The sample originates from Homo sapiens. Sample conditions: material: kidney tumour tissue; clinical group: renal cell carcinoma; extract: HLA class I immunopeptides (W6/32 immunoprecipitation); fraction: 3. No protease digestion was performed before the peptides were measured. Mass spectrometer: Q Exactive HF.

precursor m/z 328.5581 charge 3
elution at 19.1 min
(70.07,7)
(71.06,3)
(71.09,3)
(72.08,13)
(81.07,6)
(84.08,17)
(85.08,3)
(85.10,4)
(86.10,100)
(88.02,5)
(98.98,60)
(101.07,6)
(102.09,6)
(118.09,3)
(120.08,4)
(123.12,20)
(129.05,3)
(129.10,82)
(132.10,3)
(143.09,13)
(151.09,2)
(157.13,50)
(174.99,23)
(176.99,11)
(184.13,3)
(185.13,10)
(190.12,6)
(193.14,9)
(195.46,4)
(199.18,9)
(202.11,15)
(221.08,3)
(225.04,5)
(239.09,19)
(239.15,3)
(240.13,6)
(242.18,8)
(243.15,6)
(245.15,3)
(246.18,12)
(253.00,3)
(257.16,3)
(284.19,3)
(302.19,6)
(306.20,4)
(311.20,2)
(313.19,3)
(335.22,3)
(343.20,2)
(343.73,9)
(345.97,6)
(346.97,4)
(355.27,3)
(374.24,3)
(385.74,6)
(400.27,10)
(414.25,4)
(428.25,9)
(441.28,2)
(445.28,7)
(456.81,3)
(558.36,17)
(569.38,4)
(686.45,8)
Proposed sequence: ALLKLAQKV [0.99]
Modifications: none
Formula: C46H86N12O11
Theoretical neutral mass: 982.6539 Da
Precursor mass error: -1.5 ppm
Matched intensity: 41%
Backbone bonds with an ion: 8 of 8
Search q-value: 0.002
From protein: Complement C2 (C2, P06681)
Protein's organism: Homo sapiens
Precursor neutral mass: 982.652 Da
Labelled peaks: 72.08 -> Imm-V; 84.08 -> Imm-K-NH3; 86.10 -> Imm-L/I; 101.07 -> Imm-Q; 118.09 -> y1; 157.13 -> a2; 185.13 -> b2; 246.18 -> y2; 335.22 -> y6-NH3++; 343.73 -> y6++; 355.27 -> internal LLK; 374.24 -> y3; 400.27 -> y7++; 428.25 -> y4-NH3; 441.28 -> internal KLAQ; 445.28 -> y4; 456.81 -> y8++; 558.36 -> y5; 686.45 -> y6